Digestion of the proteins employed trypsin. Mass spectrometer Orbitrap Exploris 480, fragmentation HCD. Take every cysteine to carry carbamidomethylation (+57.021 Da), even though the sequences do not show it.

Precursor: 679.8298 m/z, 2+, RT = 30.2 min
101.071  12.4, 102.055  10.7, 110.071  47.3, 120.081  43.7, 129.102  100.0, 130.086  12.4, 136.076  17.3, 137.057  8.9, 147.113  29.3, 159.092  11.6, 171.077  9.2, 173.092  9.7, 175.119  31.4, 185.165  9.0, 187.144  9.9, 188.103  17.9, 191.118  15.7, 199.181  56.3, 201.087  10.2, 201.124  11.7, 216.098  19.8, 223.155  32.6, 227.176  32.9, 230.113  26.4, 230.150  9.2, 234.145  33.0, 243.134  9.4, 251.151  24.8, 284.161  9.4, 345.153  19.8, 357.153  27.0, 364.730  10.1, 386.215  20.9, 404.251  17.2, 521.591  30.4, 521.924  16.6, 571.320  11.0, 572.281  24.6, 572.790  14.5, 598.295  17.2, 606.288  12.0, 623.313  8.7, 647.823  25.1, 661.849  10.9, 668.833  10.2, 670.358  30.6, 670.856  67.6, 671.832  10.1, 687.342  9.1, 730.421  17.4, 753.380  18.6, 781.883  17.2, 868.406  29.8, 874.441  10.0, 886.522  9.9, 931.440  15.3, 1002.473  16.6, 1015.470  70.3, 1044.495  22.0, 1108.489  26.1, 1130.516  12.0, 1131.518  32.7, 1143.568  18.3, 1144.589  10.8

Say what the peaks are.
* 147.113 = y1
* 234.145 = y2
* 404.251 = y4
* 753.380 = y7
* 868.406 = y8
* 1015.470 = y9
* 1143.568 = y10
* 216.098 = b2
* 606.288 = b5
* 129.102 = y1-H2O
* 130.086 = y1-NH3
* 1108.489 = b10-NH3
* 188.103 = a2
* 120.081 = imm. F

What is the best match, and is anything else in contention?
NTKFDSFDGISK
Confidence: confident
Runners-up: n/a

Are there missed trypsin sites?
1, on the C-terminal side of K3.